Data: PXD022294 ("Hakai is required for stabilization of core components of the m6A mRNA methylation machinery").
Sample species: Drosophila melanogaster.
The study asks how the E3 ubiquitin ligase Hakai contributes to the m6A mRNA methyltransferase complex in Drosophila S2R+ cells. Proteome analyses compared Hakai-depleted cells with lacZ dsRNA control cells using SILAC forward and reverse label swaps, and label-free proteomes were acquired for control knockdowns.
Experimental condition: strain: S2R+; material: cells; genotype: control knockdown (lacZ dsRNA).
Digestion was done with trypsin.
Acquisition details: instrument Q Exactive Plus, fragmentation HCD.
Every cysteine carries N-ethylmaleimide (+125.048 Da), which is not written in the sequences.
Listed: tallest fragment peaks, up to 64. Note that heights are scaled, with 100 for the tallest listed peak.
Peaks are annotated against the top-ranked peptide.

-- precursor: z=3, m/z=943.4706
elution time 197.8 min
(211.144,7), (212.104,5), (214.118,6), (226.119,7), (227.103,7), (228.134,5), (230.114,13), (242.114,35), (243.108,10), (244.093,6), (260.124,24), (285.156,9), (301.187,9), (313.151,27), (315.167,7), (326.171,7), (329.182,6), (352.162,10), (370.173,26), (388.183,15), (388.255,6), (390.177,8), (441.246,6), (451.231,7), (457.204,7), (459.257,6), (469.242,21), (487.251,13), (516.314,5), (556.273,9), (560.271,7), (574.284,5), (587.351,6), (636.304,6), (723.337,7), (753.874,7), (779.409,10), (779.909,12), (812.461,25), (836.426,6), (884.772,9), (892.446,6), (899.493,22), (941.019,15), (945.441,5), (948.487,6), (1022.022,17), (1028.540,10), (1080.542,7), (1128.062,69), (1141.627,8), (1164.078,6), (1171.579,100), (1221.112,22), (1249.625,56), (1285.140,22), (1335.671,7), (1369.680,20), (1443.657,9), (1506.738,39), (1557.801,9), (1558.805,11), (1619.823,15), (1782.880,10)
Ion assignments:
- 1171.579: y19²⁺
- 1128.062: y18²⁺
- 1249.625: y21²⁺
- 1506.738: y12
- 242.114: b3-H2O
- 313.151: b4-H2O
- 370.173: b5-H2O
- 812.461: y7
- 260.124: b3
- 899.493: y8
- 1285.140: y22²⁺
- 1221.112: y20²⁺
- 469.242: b6-H2O
- 1369.680: y11
- 1022.022: y16²⁺
- 1619.823: y13
- 388.183: b5
- 487.251: b6
- 230.114: int. TAG
- 1028.540: y9
- 1782.880: y14
- 556.273: b7-H2O
- 1141.627: y10
- 753.874: y12²⁺
- 1335.671: y23²⁺
- 315.167: int. AGVS
- 226.119: int. PQ
- 636.304: int. PDFLY
- 459.257: a6
- 587.351: y5
- 441.246: y8-H2O²⁺
- 388.255: y3
- 329.182: int. TAGV
- 948.487: y15²⁺
- 228.134: int. AGV
- 516.314: y4
- 212.104: int. TAG-H2O
- 574.284: b7
Peptide: SATAGVSPDFLYIHCLESPQAQQLK
Match confidence: very high
Mods: only the fixed ones; Formula: C126H194N32O40S; Monoisotopic mass: 2827.3851 Da; Precursor mass error: +1.7 ppm; Explained intensity: 77%; Cleavages seen: 19 of 24; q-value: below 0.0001; Stretches of unproven order: S1-A2, P8-D9, P19-Q20, Q23-K25